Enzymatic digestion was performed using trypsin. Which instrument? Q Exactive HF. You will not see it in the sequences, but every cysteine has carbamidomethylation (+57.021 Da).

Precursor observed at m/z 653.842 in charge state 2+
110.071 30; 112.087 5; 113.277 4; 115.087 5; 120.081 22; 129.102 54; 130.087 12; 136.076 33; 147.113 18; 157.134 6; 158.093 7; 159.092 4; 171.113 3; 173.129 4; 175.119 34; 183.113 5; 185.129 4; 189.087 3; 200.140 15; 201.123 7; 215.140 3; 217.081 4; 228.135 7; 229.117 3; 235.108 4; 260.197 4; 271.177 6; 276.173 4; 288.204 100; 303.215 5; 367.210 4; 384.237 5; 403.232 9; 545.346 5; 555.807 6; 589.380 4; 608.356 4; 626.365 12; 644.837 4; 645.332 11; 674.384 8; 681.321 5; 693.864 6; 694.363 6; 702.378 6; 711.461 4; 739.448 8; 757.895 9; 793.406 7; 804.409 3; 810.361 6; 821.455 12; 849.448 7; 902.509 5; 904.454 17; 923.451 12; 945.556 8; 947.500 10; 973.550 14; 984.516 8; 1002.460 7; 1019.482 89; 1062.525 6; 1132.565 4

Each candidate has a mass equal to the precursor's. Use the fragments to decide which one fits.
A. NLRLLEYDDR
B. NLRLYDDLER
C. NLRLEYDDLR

(C)

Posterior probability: 99%
Peaks accounted for: {"imm R-17": 112.087, "imm Y": 136.076, "y1-17": 158.093, "y1": 175.119, "a2": 200.140, "int. DL-28": 201.123, "b2": 228.135, "int. DL": 229.117, "y2-17": 271.177, "y2": 288.204, "b3-17": 367.210, "b3": 384.237, "y3": 403.232, "b5-18": 608.356, "b5": 626.365, "precursor-18^2": 644.837, "precursor-17^2": 645.332, "y5": 681.321, "y6": 810.361, "b7": 904.454, "y7": 923.451, "b8-17": 1002.460, "b8": 1019.482, "y8-17": 1062.525, "b9": 1132.565}